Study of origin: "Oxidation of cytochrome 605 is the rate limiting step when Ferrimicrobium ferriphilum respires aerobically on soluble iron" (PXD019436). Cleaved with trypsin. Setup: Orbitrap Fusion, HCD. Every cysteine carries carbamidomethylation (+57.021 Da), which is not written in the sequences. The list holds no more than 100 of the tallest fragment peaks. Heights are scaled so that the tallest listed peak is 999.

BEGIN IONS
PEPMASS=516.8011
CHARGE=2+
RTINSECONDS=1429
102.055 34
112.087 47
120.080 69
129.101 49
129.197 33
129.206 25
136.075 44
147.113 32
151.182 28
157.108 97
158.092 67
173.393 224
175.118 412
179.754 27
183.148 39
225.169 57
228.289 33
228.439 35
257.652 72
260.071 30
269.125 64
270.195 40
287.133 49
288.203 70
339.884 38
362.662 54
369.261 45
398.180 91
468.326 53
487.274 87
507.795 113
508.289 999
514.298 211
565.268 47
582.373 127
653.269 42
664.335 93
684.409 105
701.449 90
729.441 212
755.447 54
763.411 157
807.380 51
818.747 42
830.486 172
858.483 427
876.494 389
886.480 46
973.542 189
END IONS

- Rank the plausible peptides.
  1. RLVVGGFER, very high

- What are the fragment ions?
  102.055 → imm E
112.087 → imm R-NH3
120.080 → imm F
157.108 → y1-H2O+
158.092 → y1-NH3+
175.118 → y1+
270.195 → b2+
287.133 → y2-NH3+
369.261 → b3+
468.326 → b4+
507.795 → precursor-H2O++
508.289 → precursor-NH3++
565.268 → y5+
582.373 → b6+
664.335 → y6+
701.449 → a7+
729.441 → b7+
763.411 → y7+
830.486 → a8+
858.483 → b8+
876.494 → y8+

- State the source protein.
  Lysine--tRNA ligase (lysS, A0A0D8FV51), residues 219 to 227.

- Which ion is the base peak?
  The ion observed at m/z 508.289 is precursor-NH3++. It represents the whole peptide after loss of ammonia.